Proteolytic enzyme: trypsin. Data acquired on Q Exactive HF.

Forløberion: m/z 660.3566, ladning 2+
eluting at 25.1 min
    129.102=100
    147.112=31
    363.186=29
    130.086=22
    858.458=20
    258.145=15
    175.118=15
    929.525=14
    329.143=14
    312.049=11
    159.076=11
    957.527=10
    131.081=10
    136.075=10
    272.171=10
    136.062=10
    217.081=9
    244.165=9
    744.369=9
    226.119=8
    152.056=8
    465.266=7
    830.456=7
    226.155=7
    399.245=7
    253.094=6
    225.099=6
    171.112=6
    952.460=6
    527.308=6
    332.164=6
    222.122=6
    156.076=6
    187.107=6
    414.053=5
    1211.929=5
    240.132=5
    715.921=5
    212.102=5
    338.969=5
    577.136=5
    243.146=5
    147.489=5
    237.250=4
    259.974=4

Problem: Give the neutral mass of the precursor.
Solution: The calculation (m/z − 1.00728) × 2 returns 1318.699 Da.

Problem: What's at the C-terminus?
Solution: K, lysine.

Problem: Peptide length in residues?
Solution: Length: 11 residues.

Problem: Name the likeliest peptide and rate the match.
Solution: NKRQPYAVSEK (99%)

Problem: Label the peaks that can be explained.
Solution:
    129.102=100 y1-H2O+
    147.112=31 y1+
    363.186=29 y3+
    130.086=22 y1-NH3+
    858.458=20 b7+
    258.145=15 y2-H2O+
    175.118=15 unassigned
    929.525=14 unassigned
    329.143=14 unassigned
    312.049=11 unassigned
    159.076=11 unassigned
    957.527=10 b8+
    131.081=10 unassigned
    136.075=10 imm(Y)
    272.171=10 unassigned
    136.062=10 unassigned
    217.081=9 unassigned
    244.165=9 unassigned
    744.369=9 unassigned
    226.119=8 b2-NH3+
    152.056=8 unassigned
    465.266=7 unassigned
    830.456=7 unassigned
    226.155=7 unassigned
    399.245=7 b3+
    253.094=6 unassigned
    225.099=6 unassigned
    171.112=6 unassigned
    952.460=6 unassigned
    527.308=6 b4+
    332.164=6 unassigned
    222.122=6 unassigned
    156.076=6 unassigned
    187.107=6 unassigned
    414.053=5 unassigned
    1211.929=5 unassigned
    240.132=5 unassigned
    715.921=5 unassigned
    212.102=5 unassigned
    338.969=5 unassigned
    577.136=5 unassigned
    243.146=5 b2+
    147.489=5 unassigned
    237.250=4 unassigned
    259.974=4 unassigned

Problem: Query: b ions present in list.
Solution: b2, b3, b4, b7 and b8.

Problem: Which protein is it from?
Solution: 60S ribosomal protein uL4 (An09g05180, A0A3F3R4P5, Aspergillus niger), residues 46 to 56; the same sequence is also encoded elsewhere (other genes: 5).